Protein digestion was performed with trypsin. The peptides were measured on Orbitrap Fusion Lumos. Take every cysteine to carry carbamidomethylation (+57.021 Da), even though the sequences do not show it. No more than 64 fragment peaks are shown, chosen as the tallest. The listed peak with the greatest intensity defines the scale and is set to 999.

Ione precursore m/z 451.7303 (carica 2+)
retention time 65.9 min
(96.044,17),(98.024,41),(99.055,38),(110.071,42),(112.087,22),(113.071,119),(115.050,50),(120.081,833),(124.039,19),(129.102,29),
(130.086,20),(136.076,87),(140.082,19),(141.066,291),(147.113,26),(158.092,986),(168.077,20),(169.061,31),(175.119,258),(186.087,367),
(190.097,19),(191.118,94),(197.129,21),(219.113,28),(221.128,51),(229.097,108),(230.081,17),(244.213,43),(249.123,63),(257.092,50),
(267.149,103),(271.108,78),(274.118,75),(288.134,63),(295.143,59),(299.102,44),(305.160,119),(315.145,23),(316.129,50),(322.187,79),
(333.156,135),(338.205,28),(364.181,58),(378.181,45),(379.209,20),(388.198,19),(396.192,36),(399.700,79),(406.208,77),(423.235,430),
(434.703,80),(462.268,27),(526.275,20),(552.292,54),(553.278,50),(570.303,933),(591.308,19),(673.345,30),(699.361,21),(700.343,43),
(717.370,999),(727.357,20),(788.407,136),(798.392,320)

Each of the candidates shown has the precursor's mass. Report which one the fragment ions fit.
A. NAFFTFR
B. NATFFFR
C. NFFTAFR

A fits best. Compare the matched b and y ions: 8 for A, 5 for B and 3 for C.

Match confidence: firm
Ions assigned: y1 = 175.12 | y2 = 322.19 | y3 = 423.24 | y4 = 570.30 | y5 = 717.37 | y6 = 788.41 | b2 = 186.09 | b3 = 333.16 | y3-NH3 = 406.21 | y4-H2O = 552.29 | y4-NH3 = 553.28 | y5-H2O = 699.36 | y5-NH3 = 700.34 | b2-H2O = 168.08 | b2-NH3 = 169.06 | b3-H2O = 315.15 | b3-NH3 = 316.13 | a2 = 158.09 | a3 = 305.16 | int(AF-CO) = 191.12 | int(AF) = 219.11 | int(FT-CO) = 221.13 | int(FT) = 249.12 | int(FF-CO) = 267.15 | int(FF) = 295.14 | int(FFT-H2O) = 378.18 | int(FFT) = 396.19 | imm. R-NH3 = 112.09 | imm. F = 120.08